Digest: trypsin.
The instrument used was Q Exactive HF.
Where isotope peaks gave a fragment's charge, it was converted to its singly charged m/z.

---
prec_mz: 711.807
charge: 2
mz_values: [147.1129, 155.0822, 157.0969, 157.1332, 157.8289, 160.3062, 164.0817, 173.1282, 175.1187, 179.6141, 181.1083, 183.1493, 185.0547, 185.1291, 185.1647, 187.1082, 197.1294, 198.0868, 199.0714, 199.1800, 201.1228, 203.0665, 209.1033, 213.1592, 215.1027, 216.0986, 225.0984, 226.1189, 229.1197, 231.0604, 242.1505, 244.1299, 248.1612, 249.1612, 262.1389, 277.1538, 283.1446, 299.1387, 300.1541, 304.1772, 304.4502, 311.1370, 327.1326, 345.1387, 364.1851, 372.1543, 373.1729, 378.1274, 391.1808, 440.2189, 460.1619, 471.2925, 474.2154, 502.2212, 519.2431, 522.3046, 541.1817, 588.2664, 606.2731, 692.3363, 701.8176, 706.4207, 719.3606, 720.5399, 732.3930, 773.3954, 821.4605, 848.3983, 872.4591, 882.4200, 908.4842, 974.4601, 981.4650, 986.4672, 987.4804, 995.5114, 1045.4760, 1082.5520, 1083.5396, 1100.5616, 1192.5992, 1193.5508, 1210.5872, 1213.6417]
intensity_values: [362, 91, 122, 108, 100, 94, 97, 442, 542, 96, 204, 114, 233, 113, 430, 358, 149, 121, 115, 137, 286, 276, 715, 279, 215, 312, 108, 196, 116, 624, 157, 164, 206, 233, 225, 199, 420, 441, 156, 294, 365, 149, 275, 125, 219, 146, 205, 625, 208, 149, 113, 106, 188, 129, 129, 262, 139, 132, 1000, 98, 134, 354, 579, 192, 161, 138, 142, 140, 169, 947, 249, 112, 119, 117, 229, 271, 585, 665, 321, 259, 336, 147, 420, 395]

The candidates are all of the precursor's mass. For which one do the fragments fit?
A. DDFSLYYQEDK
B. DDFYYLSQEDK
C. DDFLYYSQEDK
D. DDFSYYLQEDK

B: DDFYYLSQEDK. For the b and y ions, the match counts are 7 for A, 10 for B, 8 for C and 7 for D.

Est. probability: 0.99
Marked peaks: 147.1129 y1 | 203.0665 a2 | 231.0604 b2 | 244.1299 y2-H2O | 262.1389 y2 | 345.1387 internal SQE | 364.1851 internal YLS | 373.1729 y3-H2O | 378.1274 b3 | 391.1808 y3 | 440.2189 internal YYL | 502.2212 y4-NH3 | 519.2431 y4 | 588.2664 y5-H2O | 606.2731 y5 | 719.3606 y6 | 882.4200 y7 | 1045.4760 y8